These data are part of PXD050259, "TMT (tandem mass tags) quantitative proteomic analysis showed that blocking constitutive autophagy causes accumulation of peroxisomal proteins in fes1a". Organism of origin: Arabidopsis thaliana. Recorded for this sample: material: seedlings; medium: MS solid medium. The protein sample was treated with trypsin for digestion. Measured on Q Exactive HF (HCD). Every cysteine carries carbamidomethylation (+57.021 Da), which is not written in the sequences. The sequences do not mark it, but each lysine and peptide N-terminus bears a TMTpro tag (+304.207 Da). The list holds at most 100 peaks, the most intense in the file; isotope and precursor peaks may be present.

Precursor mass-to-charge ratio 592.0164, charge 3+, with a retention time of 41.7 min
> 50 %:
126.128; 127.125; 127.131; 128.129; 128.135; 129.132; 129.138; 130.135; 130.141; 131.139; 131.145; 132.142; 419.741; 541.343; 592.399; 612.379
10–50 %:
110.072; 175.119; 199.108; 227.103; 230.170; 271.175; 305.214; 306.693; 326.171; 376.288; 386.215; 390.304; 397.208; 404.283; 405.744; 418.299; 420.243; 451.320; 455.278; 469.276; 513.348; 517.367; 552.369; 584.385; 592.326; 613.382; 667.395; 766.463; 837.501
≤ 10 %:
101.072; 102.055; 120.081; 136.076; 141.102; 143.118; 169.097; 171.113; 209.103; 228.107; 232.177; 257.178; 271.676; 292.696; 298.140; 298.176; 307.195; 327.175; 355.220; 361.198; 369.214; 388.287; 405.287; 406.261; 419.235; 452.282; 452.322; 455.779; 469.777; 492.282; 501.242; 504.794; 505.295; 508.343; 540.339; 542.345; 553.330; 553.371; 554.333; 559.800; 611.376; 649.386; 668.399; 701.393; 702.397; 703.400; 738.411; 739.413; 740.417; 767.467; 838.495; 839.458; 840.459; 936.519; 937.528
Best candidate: VHAPEVAVDTK - confident
PTMs: only the fixed ones
Elemental formula: C67[13C]14H134N16[15N]4O23
Theoretical neutral mass: 1773.0282 Da
Precursor mass error: -0.5 ppm
Matched intensity: 80%
Bonds covered: 10 of 10
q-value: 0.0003
Precursor neutral mass: 1773.027 Da
Fragment ions: immonium E at 102.055; immonium H at 110.072; reporter ion at 126.128; reporter ion at 127.125; reporter ion at 127.131; reporter ion at 128.129; reporter ion at 128.135; reporter ion at 129.132; reporter ion at 129.138; reporter ion at 130.135; reporter ion at 130.141; reporter ion at 131.139; reporter ion at 131.145; reporter ion at 132.142; internal AP-CO at 141.102; internal VA-CO at 143.118; internal AP at 169.097; internal VA at 171.113; internal PE-CO at 199.108; internal HA at 209.103; internal PE at 227.103; internal PE isotope at 228.107; b2(2+) at 271.175; b2(2+) isotope at 271.676; internal APE at 298.140; whole tag at 305.214; b3(2+) at 306.693; b3(2+) isotope at 307.195; internal PEV at 326.171; internal PEV isotope at 327.175; b4(2+) at 355.220; a1 at 376.288; internal APEV at 397.208; b1 at 404.283; b1 isotope at 405.287; b5(2+) at 419.741; b5(2+) isotope at 420.243; y1 at 451.320; y1 isotope at 452.322; b6(2+) at 469.276; b6(2+) isotope at 469.777; b7(2+) at 504.794; b7(2+) isotope at 505.295; a2 at 513.348; b2 at 541.343; b2 isotope at 542.345; y2 at 552.369; y2 isotope at 553.371; a3 at 584.385; b3 at 612.379; b3 isotope at 613.382; y3-H2O at 649.386; y3 at 667.395; y3 isotope at 668.399; y4 at 766.463; y4 isotope at 767.467; y5 at 837.501